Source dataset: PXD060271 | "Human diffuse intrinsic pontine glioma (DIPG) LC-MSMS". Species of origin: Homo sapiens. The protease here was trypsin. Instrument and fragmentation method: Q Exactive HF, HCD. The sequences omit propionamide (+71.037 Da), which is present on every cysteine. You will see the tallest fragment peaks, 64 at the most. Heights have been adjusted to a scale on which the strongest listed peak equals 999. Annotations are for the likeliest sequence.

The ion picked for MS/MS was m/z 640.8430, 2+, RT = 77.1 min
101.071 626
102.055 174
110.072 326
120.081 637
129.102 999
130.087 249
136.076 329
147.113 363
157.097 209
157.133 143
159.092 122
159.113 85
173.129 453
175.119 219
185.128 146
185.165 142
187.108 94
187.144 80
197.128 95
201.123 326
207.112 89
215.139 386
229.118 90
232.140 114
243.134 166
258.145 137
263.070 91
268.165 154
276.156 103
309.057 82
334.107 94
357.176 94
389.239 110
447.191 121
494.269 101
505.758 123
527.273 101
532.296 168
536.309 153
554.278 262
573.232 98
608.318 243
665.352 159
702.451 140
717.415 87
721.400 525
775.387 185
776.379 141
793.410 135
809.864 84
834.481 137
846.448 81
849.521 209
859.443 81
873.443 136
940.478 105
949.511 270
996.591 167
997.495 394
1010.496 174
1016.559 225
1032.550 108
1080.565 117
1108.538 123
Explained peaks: 136.08 (Imm-Y); 157.13 (a2); 175.12 (y1); 185.13 (b2); 232.14 (y2); 268.17 (b3-64); 447.19 (b4); 494.27 (y4); 608.32 (y5); 721.40 (y6); 834.48 (y7); 949.51 (y8); 1032.55 (y9-64)
Peptide candidates: {"IAM(ox)DILNYVGR": "99%"}
Precursor error: +9.4 ppm | Share of listed intensity explained: 21% | Bonds covered: 8 of 10 | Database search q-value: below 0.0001 | From protein: Afadin- and alpha-actinin-binding protein (SSX2IP, Q9Y2D8) | Residues: 224-234 | Measured neutral mass: 1279.671 Da